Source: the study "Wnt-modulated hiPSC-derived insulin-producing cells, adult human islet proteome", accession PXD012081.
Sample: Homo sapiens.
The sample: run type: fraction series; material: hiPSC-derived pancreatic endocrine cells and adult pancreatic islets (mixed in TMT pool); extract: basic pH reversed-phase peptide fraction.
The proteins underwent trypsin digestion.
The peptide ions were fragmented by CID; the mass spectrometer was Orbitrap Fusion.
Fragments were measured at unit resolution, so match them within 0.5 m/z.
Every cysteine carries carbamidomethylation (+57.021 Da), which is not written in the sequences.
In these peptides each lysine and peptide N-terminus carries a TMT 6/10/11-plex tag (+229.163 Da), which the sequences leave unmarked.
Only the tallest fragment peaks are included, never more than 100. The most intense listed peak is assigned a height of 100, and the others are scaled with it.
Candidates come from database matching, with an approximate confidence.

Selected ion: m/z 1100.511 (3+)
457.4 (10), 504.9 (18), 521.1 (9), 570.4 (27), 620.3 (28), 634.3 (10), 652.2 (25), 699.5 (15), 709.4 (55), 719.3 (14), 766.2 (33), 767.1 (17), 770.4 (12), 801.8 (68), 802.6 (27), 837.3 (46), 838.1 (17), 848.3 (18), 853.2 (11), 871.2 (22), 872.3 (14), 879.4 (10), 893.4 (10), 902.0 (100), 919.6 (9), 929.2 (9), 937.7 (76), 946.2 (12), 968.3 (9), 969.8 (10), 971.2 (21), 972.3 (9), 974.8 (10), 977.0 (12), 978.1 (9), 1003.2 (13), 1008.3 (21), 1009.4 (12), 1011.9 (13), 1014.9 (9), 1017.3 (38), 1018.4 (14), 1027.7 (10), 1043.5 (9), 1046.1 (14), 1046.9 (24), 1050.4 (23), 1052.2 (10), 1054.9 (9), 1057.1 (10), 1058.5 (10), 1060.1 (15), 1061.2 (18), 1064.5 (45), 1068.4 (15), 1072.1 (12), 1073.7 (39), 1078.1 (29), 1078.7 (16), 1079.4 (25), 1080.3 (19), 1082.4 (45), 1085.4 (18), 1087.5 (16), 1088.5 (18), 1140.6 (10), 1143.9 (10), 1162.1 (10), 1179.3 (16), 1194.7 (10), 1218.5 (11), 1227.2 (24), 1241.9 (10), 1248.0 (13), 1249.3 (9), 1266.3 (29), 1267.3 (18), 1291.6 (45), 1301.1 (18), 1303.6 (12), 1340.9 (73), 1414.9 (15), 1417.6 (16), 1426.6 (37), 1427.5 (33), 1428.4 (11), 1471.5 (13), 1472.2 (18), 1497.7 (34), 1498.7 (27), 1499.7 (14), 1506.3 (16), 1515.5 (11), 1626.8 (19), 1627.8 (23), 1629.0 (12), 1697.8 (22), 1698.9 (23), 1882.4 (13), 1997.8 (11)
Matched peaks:
457.4	b2+
504.9	b7++
570.4	b3+
620.3	y5+
699.5	b4+
709.4	b10++
719.3	y6+
766.2	b11++
770.4	b5+
801.8	b12++
837.3	b13++
848.3	y7+
902.0	b14++
937.7	b15++
1017.3	b16++
1061.2	b17++
1162.1	b19++
1291.6	b21++
1301.1	y23++
1340.9	b22++
1417.6	b10+
1426.6	y12+
1427.5	y12+ M+1
1497.7	y13+
1498.7	y13+ M+1
1626.8	y14+
1627.8	y14+ M+1
1697.8	y15+
1698.9	y15+ M+1
1997.8	y18+
Sequence: NIIEATHMYDNAAEACSTTEEVFNSPR [99%]
Modified residues: only the fixed ones
Chemical formula: C136[13C]4H216N37[15N]O50S2
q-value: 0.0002
Protein match: Rho GTPase-activating protein 35 (ARHGAP35, Q9NRY4)